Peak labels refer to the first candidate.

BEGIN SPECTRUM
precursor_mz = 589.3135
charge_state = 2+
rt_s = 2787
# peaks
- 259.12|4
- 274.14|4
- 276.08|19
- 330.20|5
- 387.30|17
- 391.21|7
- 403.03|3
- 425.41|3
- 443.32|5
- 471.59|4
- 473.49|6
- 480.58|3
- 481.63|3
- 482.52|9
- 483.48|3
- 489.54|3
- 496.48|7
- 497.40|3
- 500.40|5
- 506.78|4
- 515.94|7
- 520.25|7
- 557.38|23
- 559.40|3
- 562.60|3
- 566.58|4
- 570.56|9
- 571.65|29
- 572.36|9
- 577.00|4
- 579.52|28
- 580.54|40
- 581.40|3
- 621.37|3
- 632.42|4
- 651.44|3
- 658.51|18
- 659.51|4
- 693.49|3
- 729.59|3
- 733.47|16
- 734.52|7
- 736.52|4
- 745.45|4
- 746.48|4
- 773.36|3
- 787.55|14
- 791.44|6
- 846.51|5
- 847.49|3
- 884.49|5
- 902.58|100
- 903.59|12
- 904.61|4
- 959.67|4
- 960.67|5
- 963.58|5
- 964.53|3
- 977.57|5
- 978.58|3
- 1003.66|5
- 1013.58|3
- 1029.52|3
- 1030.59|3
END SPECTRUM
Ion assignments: [(274.14, "y2 +VR"), (387.30, "y3 +L"), (500.40, "y4 +I"), (557.38, "y5 +G"), (658.51, "y6 +T"), (787.55, "y7 +E"), (902.58, "y8 +D"), (1030.59, "y9 +Q"), (276.08, "b2 +FQ"), (391.21, "b3 +D"), (520.25, "b4 +E"), (621.37, "b5 +T"), (791.44, "b7 +GI"), (1003.66, "b9 +LV"), (482.52, "y4-18"), (884.49, "y8-18"), (1013.58, "y9-17"), (259.12, "b2-17"), (773.36, "b7-18"), (580.54, "parent-18^2"), (483.48, "y4-18 isotope"), (659.51, "y6 isotope"), (903.59, "y8 isotope")]
Hits:
1. FQDETGILVR, probability 99%
Mods: none; Precursor error: -1.2 ppm; Bond coverage: 9 of 9; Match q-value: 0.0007; From protein: GH3 auxin-responsive promoter (SAMN02745229_00128, A0A1M5PXN7); Species: Butyrivibrio fibrisolvens; Observed mass: 1176.612 Da; Residues whose order the peaks leave open: none

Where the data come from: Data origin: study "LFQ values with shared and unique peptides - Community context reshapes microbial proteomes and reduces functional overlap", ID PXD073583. Recorded for this sample: medium: YCFA medium. enzyme=trypsin. Frag. method: CID. Fragment m/z values are accurate only to about 0.5.